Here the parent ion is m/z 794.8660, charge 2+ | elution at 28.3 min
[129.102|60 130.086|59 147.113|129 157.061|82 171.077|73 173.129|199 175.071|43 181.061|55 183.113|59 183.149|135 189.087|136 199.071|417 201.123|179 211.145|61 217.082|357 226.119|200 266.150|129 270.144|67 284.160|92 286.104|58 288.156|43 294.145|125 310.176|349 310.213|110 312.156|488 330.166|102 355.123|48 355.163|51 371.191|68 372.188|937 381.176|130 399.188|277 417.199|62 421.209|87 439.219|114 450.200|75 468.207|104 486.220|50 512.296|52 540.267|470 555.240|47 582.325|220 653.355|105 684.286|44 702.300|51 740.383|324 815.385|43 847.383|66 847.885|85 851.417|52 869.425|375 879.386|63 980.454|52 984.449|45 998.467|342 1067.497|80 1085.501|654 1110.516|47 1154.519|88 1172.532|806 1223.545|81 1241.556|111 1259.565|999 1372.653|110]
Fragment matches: y1-H2O (129.10) | y1-NH3 (130.09) | y1 (147.11) | int. SS-H2O (157.06) | int. SL-CO (173.13) | int. SS (175.07) | int. SL-H2O (183.11) | a2 (189.09) | b2-H2O (199.07) | int. SL (201.12) | b2 (217.08) | int. SLS-H2O (270.14) | int. SLS (288.16) | y2 (310.18) | b3-H2O (312.16) | b3 (330.17) | b4-H2O (399.19) | b4 (417.20) | y3-H2O (421.21) | y3 (439.22) | b5-H2O (486.22) | y4 (540.27) | y5 (653.36) | b7-H2O (702.30) | y6 (740.38) | y7-H2O (851.42) | y7 (869.43) | y8-H2O (980.45) | y8 (998.47) | y9-H2O (1067.50) | y9 (1085.50) | y10-H2O (1154.52) | y10 (1172.53) | y11-H2O (1241.56) | y11 (1259.57) | y12 (1372.65)
Proposed sequence: ESLSSSEESITEYK
Certainty: 0.99
Next best: none
Modified residues: none; Molecular formula: C66H105N15O30; Monoisotopic mass: 1587.7152 Da; Bond coverage: 12 of 13; Source protein: Beta-casein (CSN2, P05814); Protein positions: 20-33; Neutral mass: 1587.717 Da

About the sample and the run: Sample: Homo sapiens. Recorded for this sample: material: breast milk. The experiment used HCD for fragmentation.